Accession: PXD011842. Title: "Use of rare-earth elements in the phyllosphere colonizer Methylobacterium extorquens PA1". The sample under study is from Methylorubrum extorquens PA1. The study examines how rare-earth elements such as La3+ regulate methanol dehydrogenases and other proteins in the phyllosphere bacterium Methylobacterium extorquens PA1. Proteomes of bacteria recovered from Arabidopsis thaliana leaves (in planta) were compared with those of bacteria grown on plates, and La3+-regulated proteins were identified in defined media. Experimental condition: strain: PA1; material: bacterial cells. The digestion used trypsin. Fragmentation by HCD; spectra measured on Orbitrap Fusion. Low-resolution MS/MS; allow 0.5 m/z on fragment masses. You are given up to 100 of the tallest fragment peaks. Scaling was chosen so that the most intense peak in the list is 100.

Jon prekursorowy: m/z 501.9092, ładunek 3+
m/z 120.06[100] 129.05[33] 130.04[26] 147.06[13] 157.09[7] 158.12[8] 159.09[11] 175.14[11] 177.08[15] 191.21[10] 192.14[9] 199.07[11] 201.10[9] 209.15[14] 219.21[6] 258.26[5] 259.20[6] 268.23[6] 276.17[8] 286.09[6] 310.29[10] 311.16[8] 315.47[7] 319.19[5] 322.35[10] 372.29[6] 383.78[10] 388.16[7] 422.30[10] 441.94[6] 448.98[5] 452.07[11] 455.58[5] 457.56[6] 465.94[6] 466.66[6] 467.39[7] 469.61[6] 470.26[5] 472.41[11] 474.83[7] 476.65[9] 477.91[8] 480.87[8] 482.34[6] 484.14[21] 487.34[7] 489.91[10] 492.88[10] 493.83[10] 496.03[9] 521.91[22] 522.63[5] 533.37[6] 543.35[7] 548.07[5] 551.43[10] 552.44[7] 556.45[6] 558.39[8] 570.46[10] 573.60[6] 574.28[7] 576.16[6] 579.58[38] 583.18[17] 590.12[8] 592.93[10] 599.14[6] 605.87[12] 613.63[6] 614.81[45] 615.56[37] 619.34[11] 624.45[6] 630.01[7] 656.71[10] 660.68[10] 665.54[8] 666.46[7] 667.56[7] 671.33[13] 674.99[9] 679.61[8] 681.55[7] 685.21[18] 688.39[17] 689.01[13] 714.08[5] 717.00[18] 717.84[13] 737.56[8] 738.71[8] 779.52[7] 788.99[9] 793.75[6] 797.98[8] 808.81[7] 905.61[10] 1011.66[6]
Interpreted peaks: 120.06 -> Imm-F, 129.05 -> b2, 147.06 -> y1, 276.17 -> b3, 422.30 -> y3, 496.03 -> precursor-H2O^3, 521.91 -> y8^2, 551.43 -> y4, 579.58 -> y9^2, 614.81 -> y10^2, 615.56 -> b11^2, 688.39 -> y11^2, 717.00 -> y12^2
Shortlist:
1) AGFADSM[Oxidation]EKEFKK - 0.99
Modified residues: oxidation on M7
Formula: C66H102N16O22S
Monoisotopic mass: 1502.7075 Da
Precursor mass error: -1.2 ppm
Explained intensity: 33%
From protein: Aconitate hydratase (Mchl_2862, B7KPW5)
Position in protein: 394-406
Order taken from the database: S6-K9